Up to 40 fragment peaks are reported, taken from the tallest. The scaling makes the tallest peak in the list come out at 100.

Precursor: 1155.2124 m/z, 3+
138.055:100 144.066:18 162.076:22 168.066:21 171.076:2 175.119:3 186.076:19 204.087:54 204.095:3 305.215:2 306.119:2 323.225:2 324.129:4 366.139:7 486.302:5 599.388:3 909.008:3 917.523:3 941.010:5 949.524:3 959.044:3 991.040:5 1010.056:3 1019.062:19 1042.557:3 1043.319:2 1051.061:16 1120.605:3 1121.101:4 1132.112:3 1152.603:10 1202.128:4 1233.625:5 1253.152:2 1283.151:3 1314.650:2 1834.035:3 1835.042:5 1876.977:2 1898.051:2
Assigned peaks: oxonium HexNAc fragment (138.055); oxonium HexNAc fragment (144.066); oxonium HexNAc-2H2O (168.066); y1 (175.119); oxonium HexNAc-H2O (186.076); oxonium HexNAc (204.087); tag ion (305.215); oxonium HexHexNAc (366.139); y4 (486.302); y5 (599.388); Y0++ (949.524); Y1++ (1051.061); b8 (1152.603); Y3++ (1233.625); Y4++ (1314.650); Y0 (1898.051)
Top candidate: (+304.21)-M(+15.99)IENGSLSFLPTLR plus an N-glycan near 1566 Da; its composition is open, strong
Observed mass: 3462.615 Da

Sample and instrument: The sample was sourced from Homo sapiens. Conditions of this sample: material: aortic valve leaflet; extract: guanidine HCl extract, glycopeptide enriched (HILIC-Z); multiplexed groups: control valve, noncalcified and calcified regions of diseased valve, pooled reference. Protease used: trypsin. The instrument in this experiment was Orbitrap Ascend; ions were fragmented by HCD.